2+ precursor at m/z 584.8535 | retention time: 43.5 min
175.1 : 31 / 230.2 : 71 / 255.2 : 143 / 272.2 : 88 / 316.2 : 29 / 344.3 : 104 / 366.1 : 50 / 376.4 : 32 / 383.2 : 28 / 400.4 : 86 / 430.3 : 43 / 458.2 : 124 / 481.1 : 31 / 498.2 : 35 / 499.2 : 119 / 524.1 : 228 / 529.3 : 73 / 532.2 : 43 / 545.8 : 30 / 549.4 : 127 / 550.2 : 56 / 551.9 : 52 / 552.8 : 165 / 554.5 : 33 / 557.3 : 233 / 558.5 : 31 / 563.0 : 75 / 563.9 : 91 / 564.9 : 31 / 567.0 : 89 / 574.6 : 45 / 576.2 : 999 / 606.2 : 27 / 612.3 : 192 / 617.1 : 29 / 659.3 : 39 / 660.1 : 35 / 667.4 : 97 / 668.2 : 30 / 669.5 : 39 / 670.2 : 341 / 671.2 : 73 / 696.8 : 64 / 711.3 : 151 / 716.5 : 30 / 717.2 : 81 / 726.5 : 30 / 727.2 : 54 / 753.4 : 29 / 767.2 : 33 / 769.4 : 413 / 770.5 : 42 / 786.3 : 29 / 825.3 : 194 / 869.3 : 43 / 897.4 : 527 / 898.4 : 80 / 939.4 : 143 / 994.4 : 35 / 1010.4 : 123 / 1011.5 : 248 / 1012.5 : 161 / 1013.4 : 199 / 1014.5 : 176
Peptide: (+229.16)-NNVLVQPR (0.99)
Modified residues: a TMT 6/10/11-plex tag on the N-terminus
Molecular formula: C48[13C]4H90N15[15N]O14
Calculated monoisotopic mass: 1167.6927 Da
Bonds covered: 7 of 7
Organism: Mus musculus
Measured neutral mass: 1167.692 Da
Marked peaks: [(175.1, "y1"), (272.2, "y2"), (316.2, "a1"), (344.3, "b1"), (383.2, "y3-NH3"), (430.3, "a2"), (458.2, "b2"), (499.2, "y4"), (529.3, "a3"), (557.3, "b3"), (576.2, "precursor-H2O++"), (612.3, "y5"), (670.2, "b4"), (671.2, "b4 isotope"), (711.3, "y6"), (769.4, "b5"), (770.5, "b5 isotope"), (825.3, "y7"), (897.4, "b6"), (898.4, "b6 isotope"), (994.4, "b7")]

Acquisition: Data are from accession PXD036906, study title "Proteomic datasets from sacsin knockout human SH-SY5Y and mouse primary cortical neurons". The sample derives from Mus musculus. enzyme=trypsin. Fragmentation mode: CID. Expect fragment mass errors of up to 0.5 m/z.